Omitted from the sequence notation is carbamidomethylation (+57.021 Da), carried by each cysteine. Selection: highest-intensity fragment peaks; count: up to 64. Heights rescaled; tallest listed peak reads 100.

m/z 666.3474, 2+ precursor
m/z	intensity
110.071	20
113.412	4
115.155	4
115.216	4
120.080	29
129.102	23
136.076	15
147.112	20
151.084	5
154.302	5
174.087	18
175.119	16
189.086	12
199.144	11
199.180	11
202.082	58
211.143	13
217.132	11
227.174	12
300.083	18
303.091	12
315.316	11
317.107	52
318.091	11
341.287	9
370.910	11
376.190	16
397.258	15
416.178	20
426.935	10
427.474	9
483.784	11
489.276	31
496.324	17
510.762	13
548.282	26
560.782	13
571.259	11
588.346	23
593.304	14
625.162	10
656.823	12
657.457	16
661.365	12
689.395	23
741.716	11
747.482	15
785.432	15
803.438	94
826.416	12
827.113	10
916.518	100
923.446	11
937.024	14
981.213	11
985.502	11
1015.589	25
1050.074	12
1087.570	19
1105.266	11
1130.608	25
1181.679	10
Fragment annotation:
175.119 → y1 +R
376.190 → y3 +SN
489.276 → y4 +L
588.346 → y5 +V
689.395 → y6 +T
803.438 → y7 +N
916.518 → y8 +I
1015.589 → y9 +V
1130.608 → y10 +D
202.082 → b2 +NS
317.107 → b3 +D
416.178 → b4 +V
785.432 → y7-H2O
300.083 → b3-NH3
174.087 → a2
Interpretation: NSDVINTVLSNR
Confidence: 99%
Modified residues: none | Error: -2.9 ppm | Explained intensity: 48% | Order not fixed by the main ion series: N1-S2, S10-N11

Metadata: Experimental condition: run type: standard. Frag. method: HCD. Origin: chemical peptide synthesis.